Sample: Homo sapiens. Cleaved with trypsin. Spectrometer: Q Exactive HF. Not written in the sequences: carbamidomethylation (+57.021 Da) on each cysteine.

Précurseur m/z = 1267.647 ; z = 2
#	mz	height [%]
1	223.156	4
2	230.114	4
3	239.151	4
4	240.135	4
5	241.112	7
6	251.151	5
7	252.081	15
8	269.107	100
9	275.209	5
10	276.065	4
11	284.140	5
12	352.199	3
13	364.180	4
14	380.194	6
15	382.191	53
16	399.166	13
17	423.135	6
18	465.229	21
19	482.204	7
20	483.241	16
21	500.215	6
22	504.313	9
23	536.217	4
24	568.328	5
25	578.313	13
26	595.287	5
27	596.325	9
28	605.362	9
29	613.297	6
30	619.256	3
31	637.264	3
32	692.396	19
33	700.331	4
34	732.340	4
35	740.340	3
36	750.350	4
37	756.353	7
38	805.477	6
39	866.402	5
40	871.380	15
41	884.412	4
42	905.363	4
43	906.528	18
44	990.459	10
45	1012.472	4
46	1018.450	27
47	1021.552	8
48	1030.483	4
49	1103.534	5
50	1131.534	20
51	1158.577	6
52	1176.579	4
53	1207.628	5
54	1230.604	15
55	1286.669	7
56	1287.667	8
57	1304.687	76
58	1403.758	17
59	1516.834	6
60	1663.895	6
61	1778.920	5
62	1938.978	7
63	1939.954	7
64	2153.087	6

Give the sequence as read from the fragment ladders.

Precursor (2+) at m/z 1267.647: neutral mass 2533.279 Da.

y ions: C-terminus first, starting mass water plus a proton (19.018):
y2 275.209: +256.191 = a gap consistent with K + K
y4 504.313: +229.104 = possibly Q + T
y5 605.362: +101.049 = T
y6 692.396: +87.034 = S
y7 805.477: +113.081 = L/I
y8 906.528: +101.051 = T
y9 1021.552: +115.024 = D
y10 1207.628: +186.076 = W
y11 1304.687: +97.059 = P
y12 1403.758: +99.071 = V
y13 1516.834: +113.076 = L/I
y14 1663.895: +147.061 = F
y15 1778.920: +115.025 = D
y? 2153.087: +374.167 = a gap, not read here
From the last y ion up to MH+: 381.20 = a gap, not read here

From the N-terminus, the b series, with one proton (1.007) as its origin:
b2 269.107: +268.100 = possibly H + M
b3 382.191: +113.084 = L/I
b4 483.241: +101.050 = T
b5 596.325: +113.084 = L/I
b6 756.353: +160.028 = C(+57.02)
b7 871.380: +115.027 = D
b8 1018.450: +147.070 = F
b9 1131.534: +113.084 = L/I
b10 1230.604: +99.070 = V

These singly charged ions give only part of the sequence: [268.100 Da]LTLCDFLVPWDTLST[229.104 Da][256.191 Da]. Each L may be isoleucine.

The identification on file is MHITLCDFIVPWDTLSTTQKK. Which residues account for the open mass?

The gap of 268.100 is MH, calculated 268.099.
The gap of 229.104 is TQ, calculated 229.106.
The gap of 256.191 is KK, calculated 256.190.
Peptide mass: 2533.271 Da (calculated).

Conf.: 99%
Fragment annotation: 223.156 internal HI-CO; 230.114 internal TQ; 241.112 a2; 251.151 internal HI; 269.107 b2; 275.209 y2; 276.065 internal CD; 284.140 internal PW; 352.199 internal HIT; 364.180 b3-H2O; 382.191 b3; 399.166 internal PWD; 423.135 internal CDF; 465.229 b4-H2O; 483.241 b4; 500.215 internal PWDT; 504.313 y4; 536.217 internal LCDF; 568.328 a5; 578.313 b5-H2O; 596.325 b5; 605.362 y5; 613.297 internal PWDTL; 692.396 y6; 700.331 internal PWDTLS; 756.353 b6; 805.477 y7; 871.380 b7; 906.528 y8; 990.459 a8; 1018.450 b8; 1021.552 y9; 1103.534 a9; 1131.534 b9; 1207.628 y10; 1230.604 b10; 1286.669 y11-H2O; 1287.667 y11-NH3; 1304.687 y11; 1403.758 y12; 1516.834 y13; 1663.895 y14; 1778.920 y15; 1938.978 y16; 2153.087 y18